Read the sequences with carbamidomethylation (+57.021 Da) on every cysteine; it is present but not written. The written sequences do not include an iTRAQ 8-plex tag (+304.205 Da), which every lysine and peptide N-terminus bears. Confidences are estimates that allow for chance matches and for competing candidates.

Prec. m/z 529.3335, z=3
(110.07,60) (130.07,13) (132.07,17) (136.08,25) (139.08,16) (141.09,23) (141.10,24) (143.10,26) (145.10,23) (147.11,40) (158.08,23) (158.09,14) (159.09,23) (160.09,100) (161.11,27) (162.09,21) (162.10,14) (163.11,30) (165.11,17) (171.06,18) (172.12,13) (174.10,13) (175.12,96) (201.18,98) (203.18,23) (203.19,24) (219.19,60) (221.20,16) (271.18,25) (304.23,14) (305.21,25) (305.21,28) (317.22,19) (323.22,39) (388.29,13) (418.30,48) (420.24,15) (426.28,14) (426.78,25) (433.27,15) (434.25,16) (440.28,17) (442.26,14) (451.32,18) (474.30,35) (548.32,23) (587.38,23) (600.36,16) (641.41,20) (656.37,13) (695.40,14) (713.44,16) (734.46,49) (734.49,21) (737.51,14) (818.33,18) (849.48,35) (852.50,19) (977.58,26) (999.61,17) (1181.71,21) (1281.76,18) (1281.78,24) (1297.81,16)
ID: KDFISVLR, 99%
Modified residues: only the fixed ones
Precursor mass error: -1.6 ppm
Explained intensity: 25%
Bond coverage: 6 of 7
Organism: Mus musculus
Stretches of unproven order: V6-L7
Fragment matches: 158.09 y1-NH3, 175.12 y1, 271.18 y2-NH3, 305.21 whole tag, 426.78 b2++, 474.30 y4, 587.38 y5, 600.36 b5++, 734.46 y6, 737.51 b1, 849.48 y7, 999.61 b3, 1181.71 b5-H2O, 1281.76 b6-NH3

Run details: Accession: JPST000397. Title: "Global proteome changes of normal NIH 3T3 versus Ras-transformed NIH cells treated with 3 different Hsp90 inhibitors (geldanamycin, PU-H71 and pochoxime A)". Origin (species): Mus musculus. Sample conditions: material: cultured fibroblast cells; time: 24 h treatment; medium: DMEM with 10% fetal bovine serum; mixed in run: normal NIH-3T3 and Ras-transformed NIH-3T3 cells treated with vehicle (DMSO), geldanamycin, PU-H71 or pochoxime A. Proteolytic enzyme: trypsin. Note that the instrument was TripleTOF 5600.